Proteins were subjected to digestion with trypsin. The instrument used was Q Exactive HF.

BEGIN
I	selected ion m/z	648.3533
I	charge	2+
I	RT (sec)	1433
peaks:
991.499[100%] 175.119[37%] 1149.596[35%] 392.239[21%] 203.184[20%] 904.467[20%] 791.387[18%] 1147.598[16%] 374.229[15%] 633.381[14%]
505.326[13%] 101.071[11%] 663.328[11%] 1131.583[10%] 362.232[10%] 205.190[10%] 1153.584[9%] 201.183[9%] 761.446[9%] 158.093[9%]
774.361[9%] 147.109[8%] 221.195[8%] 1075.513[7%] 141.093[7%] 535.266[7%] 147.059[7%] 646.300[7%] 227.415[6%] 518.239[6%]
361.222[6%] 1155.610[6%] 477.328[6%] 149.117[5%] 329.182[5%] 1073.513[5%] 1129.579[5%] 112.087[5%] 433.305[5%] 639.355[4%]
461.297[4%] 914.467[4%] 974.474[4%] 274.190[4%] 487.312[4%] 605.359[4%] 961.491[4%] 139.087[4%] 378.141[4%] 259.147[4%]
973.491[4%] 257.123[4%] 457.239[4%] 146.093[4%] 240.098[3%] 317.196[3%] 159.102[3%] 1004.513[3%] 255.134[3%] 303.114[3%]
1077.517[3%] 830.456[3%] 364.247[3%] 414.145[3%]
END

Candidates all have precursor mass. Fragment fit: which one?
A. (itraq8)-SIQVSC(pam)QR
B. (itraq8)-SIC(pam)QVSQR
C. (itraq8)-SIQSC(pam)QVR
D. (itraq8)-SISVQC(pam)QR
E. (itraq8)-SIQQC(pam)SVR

E ((itraq8)-SIQQC(pam)SVR). Number of matched b and y ions: 7 for A, 5 for B, 8 for C, 5 for D and 11 for E.

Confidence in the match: probable
Fragment matches: immonium Q at 101.071, immonium R-NH3 at 112.087, y1-NH3 at 158.093, y1 at 175.119, y2 at 274.190, y3 at 361.222, a1 at 364.247, b1 at 392.239, a2 at 477.328, b2-H2O at 487.312, b2 at 505.326, y4-NH3 at 518.239, y4 at 535.266, b3 at 633.381, parent-H2O++ at 639.355, y5-NH3 at 646.300, y5 at 663.328, b4 at 761.446, y6-NH3 at 774.361, y6 at 791.387, y7 at 904.467, b6-H2O at 1004.513